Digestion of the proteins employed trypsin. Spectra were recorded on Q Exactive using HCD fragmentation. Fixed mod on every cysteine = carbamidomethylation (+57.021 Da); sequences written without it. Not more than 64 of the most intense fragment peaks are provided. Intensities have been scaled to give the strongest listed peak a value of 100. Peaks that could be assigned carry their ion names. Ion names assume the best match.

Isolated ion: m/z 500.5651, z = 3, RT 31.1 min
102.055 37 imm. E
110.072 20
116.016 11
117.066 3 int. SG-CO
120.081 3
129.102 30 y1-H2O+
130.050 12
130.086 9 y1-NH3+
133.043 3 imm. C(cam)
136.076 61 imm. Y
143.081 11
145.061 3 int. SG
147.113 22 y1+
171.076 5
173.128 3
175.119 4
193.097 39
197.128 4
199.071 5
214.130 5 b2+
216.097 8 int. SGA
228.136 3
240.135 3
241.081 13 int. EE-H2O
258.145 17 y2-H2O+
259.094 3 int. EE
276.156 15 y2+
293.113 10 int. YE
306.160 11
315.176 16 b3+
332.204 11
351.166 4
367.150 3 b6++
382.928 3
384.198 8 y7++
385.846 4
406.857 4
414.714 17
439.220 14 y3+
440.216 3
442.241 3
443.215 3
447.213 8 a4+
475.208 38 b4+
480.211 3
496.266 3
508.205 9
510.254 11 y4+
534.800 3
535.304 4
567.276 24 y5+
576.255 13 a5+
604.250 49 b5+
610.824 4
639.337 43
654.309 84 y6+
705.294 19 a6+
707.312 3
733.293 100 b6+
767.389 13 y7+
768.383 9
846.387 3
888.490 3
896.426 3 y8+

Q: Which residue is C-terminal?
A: K, lysine.

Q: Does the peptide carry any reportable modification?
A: No, none to report.

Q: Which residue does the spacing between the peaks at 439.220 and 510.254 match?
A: Delta = 71.034; match: alanine (A) (residue mass 71.037).

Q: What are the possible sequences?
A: RGTCEEISGAYEK, probability 99%

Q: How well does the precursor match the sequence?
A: Expected m/z 500.5647; deviation +0.8 ppm.

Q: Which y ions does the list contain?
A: y1, y2, y3, y4, y5, y6, y7 and y8.